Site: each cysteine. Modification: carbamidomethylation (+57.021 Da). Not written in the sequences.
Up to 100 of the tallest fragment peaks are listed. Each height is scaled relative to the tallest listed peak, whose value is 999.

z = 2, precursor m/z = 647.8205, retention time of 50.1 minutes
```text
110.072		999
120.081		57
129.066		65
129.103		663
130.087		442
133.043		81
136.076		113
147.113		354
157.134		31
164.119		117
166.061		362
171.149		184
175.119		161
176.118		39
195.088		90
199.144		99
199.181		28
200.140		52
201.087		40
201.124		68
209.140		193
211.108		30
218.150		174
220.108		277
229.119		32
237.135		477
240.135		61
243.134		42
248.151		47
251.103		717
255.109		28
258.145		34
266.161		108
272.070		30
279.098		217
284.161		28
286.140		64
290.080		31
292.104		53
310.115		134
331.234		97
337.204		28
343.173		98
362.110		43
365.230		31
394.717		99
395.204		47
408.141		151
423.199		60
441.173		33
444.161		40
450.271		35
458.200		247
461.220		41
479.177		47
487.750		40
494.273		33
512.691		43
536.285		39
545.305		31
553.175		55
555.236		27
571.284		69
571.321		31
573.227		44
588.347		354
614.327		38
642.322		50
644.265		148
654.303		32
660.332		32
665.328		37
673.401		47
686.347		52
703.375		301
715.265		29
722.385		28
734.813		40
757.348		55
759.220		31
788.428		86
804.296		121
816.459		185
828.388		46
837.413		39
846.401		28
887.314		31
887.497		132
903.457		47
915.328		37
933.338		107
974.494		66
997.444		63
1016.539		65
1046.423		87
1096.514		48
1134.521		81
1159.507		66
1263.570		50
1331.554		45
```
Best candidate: DYEALN(deam)GLKDR (secure, 99%)
Chemical formula: C55H87N15O21
Theoretical neutral mass: 1293.6201 Da
Explained intensity: 23%
Cleavages seen: 6 of 10
Measured neutral mass: 1293.626 Da
Order not shown by the fragments: D1-Y2, G7-D10
Interpreted peaks: 175.119 y1, 588.347 y5, 703.375 y6, 816.459 y7, 887.497 y8, 1016.539 y9, 279.098 b2, 408.141 b3, 479.177 b4, 571.321 y5-NH3, 686.347 y6-NH3, 251.103 a2, 286.140 int(LN(deam)G), 136.076 imm(Y)

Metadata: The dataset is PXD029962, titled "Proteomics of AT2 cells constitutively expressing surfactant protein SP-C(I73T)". Source organism: Mus musculus. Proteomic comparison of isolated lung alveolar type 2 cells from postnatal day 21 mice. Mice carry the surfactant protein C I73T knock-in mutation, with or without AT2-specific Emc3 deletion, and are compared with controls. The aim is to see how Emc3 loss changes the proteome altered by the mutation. Sample details: strain: C57BL/6J; material: isolated lung alveolar type 2 cells; genotype: Sftpc I73T knock-in (I73T/CreERT). The peptides result from digestion with trypsin. The fragmentation method was HCD, and the measurements were made on Q Exactive HF.